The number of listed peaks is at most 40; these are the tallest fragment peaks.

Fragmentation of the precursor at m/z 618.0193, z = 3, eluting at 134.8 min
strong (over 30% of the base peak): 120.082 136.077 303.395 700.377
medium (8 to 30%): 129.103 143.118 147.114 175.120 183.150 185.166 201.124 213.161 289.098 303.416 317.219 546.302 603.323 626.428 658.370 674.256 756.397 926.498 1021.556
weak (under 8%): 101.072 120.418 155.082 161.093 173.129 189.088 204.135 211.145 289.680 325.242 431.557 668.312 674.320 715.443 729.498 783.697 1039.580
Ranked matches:
1. LGLPEVM[Oxidation]LGLLPGGGGTVR: 0.90
Modifications: oxidation on M7; Molecular formula: C82H142N22O24S; Theoretical neutral mass: 1851.0288 Da; Explained intensity: 26%; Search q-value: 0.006; Protein: Trifunctional enzyme subunit alpha, mitochondrial (Mtpalpha, Q9V397); Residues: 180-198; Measured neutral mass: 1851.036 Da; Stretches of unproven order: L1-M7, L8-G9, G14-V18
Peak identities: 143.118 [a_2], 175.120 [y_1], 546.302 [y_6], 603.323 [y_7], 700.377 [y_8], 756.397 [b_7], 926.498 [b_9], 1039.580 [b_10]

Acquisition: The biological source of the sample is Drosophila melanogaster. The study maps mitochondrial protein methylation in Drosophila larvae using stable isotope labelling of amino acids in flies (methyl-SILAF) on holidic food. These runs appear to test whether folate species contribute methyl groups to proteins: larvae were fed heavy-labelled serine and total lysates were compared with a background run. Proteolysis: trypsin. Fragmentation method: HCD.